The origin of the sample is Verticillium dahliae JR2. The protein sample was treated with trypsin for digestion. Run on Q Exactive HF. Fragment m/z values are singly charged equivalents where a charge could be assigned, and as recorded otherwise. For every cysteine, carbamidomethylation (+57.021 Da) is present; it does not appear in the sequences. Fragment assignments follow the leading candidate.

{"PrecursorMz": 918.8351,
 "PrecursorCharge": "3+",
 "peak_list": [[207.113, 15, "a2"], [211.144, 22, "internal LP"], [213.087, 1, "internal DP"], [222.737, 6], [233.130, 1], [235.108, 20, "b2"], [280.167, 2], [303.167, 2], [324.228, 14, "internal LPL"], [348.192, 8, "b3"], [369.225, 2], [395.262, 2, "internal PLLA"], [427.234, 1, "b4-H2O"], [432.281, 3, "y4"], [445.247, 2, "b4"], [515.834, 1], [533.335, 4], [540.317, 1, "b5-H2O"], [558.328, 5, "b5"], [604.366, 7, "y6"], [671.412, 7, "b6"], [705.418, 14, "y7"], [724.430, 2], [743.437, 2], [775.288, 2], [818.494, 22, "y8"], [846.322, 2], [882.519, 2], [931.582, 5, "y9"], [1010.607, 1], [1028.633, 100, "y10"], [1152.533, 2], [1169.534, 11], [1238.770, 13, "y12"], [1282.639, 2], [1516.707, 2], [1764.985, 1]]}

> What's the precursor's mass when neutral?
By the relation M = (m/z − 1.00728) × 3, M is 2753.483 Da.

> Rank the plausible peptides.
SFLPLLANSNNTEDPIPLLTATALTK
Estimated probability: 0.99

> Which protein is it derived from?
V-type proton ATPase subunit H (BJF96_g2283, A0AA45APH3), residues 117 to 142 (other genes whose proteins hold it: 1).

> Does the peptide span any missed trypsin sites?
Zero.

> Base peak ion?
The annotation at m/z 1028.633 is y10, which stands for the last 10 residues (PLLTATALTK), charge 1+.